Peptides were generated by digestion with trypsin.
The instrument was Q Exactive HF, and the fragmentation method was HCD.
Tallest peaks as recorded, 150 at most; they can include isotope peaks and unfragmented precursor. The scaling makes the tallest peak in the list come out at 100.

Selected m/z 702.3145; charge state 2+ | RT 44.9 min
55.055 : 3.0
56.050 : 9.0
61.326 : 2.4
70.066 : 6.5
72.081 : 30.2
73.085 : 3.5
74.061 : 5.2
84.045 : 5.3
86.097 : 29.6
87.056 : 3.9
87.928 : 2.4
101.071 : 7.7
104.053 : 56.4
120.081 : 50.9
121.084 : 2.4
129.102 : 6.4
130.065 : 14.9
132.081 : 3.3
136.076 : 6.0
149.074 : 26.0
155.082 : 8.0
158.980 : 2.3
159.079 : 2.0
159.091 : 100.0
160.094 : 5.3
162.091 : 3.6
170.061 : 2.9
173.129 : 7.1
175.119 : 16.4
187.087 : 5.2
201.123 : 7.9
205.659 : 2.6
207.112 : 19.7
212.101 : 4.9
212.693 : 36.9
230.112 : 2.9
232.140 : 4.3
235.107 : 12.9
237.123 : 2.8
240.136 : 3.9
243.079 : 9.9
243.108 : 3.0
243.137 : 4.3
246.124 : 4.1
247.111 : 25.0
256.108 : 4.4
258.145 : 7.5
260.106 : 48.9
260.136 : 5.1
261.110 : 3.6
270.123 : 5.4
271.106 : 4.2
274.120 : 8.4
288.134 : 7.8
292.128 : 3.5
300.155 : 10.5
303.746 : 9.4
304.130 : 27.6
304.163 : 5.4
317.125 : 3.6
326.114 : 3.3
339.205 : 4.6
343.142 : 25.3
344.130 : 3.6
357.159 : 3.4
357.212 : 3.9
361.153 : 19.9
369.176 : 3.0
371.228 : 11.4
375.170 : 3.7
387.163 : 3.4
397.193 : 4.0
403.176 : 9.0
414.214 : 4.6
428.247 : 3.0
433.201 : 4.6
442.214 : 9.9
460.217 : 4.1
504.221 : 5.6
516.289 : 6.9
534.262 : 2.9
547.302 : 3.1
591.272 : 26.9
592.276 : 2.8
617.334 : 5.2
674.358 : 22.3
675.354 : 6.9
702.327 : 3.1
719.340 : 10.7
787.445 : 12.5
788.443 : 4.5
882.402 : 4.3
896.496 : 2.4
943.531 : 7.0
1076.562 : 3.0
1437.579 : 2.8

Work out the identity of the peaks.
175.119 y(1) +R, 304.163 y(2) +E, 433.201 y(3) +E, 534.262 y(4) +T, 591.272 y(5) +G, 719.340 y(6) +Q, 882.402 y(7) +Y, 235.107 b(2) +FS, 403.176 b(3)-H2O, 504.221 b(4)-H2O, 207.112 a(2), 357.159 internal SWT-H2O, 375.170 internal SWT, 74.061 imm T, 84.045 imm E-H2O, 101.071 imm Q, 120.081 imm F, 136.076 imm Y, 159.091 imm W, 121.084 imm F iso1, 160.094 imm W iso1, 592.276 y(5) iso1

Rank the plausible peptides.
FSWTYQGTEER
Probability correct: 0.99
Looks chimeric with: MQTVGVIGTGNIGR, 2+, precursor 701.88. Ions: 232.140 y(2), 260.106 b(2), 361.153 b(3), 516.289 y(5), 617.334 y(6), 674.358 y(7), 787.445 y(8), 943.531 y(10)